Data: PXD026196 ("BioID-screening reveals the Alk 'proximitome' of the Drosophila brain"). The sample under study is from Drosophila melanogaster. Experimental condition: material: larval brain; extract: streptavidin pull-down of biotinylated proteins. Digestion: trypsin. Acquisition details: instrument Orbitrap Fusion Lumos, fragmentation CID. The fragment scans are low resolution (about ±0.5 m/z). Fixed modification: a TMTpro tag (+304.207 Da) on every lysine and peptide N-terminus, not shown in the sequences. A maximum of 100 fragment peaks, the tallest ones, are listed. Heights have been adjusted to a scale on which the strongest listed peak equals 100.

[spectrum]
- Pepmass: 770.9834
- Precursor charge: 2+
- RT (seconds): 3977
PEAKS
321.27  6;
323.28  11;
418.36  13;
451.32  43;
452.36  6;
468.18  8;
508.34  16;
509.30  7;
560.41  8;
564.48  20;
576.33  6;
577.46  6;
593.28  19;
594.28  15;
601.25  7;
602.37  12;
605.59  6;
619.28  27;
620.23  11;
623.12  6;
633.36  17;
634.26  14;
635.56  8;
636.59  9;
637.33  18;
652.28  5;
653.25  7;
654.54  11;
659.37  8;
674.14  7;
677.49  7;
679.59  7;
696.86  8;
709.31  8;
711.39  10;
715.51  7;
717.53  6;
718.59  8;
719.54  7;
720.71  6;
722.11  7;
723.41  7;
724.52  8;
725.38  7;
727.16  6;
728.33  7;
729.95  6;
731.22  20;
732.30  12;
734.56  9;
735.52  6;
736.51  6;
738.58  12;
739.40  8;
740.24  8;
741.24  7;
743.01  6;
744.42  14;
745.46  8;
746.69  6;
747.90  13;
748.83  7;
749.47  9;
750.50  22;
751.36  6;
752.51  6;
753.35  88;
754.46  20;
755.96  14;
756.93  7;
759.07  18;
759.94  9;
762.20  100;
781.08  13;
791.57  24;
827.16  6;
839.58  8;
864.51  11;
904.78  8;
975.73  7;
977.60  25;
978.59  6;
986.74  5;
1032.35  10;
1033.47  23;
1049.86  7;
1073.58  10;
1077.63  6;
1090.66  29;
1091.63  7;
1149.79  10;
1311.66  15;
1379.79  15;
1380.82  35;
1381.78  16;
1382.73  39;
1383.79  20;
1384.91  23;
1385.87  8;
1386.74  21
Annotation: [(564.48, "y2 +LK"), (677.49, "y3 +I"), (791.57, "y4 +N"), (904.78, "y5 +I"), (975.73, "y6 +A"), (1149.79, "y8 +SS"), (637.33, "b4"), (750.50, "b5 +I"), (864.51, "b6 +N"), (977.60, "b7 +I"), (1090.66, "b8 +L"), (619.28, "b4-H2O"), (1073.58, "b8-NH3"), (451.32, "y1 or a2"), (762.20, "p-H2O²⁺"), (620.23, "b4-H2O+i"), (751.36, "b5+i"), (978.59, "b7+i"), (1091.63, "b8+i")]
Proposed sequence: SSSAINILK
Confidence: 0.99
Mods: only the fixed ones | Elemental formula: C56[13C]14H123N13[15N]4O20 | Matched intensity: 30% | Bonds covered: 7 of 8 | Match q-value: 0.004 | Residues whose order the peaks leave open: none